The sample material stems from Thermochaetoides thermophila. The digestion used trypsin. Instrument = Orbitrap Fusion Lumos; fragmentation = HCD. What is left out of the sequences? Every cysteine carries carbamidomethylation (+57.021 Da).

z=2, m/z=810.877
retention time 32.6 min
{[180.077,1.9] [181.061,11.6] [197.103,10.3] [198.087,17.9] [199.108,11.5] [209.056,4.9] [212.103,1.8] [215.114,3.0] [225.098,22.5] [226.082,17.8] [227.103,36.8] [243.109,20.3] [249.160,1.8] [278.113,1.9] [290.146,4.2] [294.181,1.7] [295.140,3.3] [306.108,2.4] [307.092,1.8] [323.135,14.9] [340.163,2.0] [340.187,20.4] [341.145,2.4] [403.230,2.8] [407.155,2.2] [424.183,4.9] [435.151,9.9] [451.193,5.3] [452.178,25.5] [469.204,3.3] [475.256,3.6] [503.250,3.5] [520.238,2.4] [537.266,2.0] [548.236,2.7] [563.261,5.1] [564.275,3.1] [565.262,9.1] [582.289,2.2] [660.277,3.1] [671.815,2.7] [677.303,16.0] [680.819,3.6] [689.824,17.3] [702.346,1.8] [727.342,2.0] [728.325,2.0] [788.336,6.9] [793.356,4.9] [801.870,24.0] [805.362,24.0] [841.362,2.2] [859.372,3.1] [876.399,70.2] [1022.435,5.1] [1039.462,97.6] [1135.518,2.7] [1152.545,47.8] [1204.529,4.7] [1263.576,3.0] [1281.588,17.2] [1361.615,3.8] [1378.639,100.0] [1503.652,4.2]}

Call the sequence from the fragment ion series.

The precursor ion at m/z 810.877 carries charge 2+, so its neutral mass is 1619.739 Da.

Stepping through the y ions from the C-terminus, beginning from water plus a proton (19.018):
y2 290.146: +271.128 = a gap (could be D + R, in either order)
y3 403.230: +113.084 = L/I
y4 563.261: +160.031 = C(+57.02)
y5 677.303: +114.042 = N
y6 805.362: +128.059 = Q
y7 876.399: +71.037 = A
y8 1039.462: +163.063 = Y
y9 1152.545: +113.083 = L/I
y10 1281.588: +129.043 = E
y11 1378.639: +97.051 = P
MH+ exceeds the last y ion by 242.11, corresponding to a gap (could be E + L/I, or N + Q, in either order)

b ladder as read from the N-terminus, with a proton (1.007) as the base:
b2 243.109: +242.102 = a gap (could be N + Q, in either order)
b3 340.163: +97.054 = P
b4 469.204: +129.041 = E
b5 582.289: +113.085 = L/I

These singly charged ions give only part of the sequence: (242.102 Da)PELYAQNCL(271.128 Da). Leu and Ile weigh the same, so both are written L.

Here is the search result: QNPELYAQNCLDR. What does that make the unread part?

QN weighs 242.102, for the gap of 242.102.
DR weighs 271.128, for the gap of 271.128.
Total: 1619.736 Da calculated, 1619.739 Da from the precursor.

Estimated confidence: near certain
Marked peaks: 290.146 y2, 403.230 y3, 563.261 y4, 677.303 y5, 805.362 y6, 876.399 y7, 1039.462 y8, 520.238 y8 2+, 1152.545 y9, 1281.588 y10, 1378.639 y11, 689.824 y11 2+, 243.109 b2, 340.163 b3, 469.204 b4, 582.289 b5, 660.277 y5-NH3, 788.336 y6-NH3, 859.372 y7-NH3, 1022.435 y8-NH3, 1135.518 y9-NH3, 1263.576 y10-H2O, 1361.615 y11-NH3, 680.819 y11-H2O 2+, 225.098 b2-H2O, 226.082 b2-NH3, 323.135 b3-NH3, 451.193 b4-H2O, 452.178 b4-NH3, 564.275 b5-H2O, 565.262 b5-NH3, 727.342 b6-H2O, 728.325 b6-NH3, 215.114 a2, 801.870 precursor-H2O 2+, 199.108 internal PE-CO, 212.103 internal NP, 227.103 internal PE, 340.187 internal PEL, 341.145 internal NPE, 503.250 internal PELY, 702.346 internal PELYAQ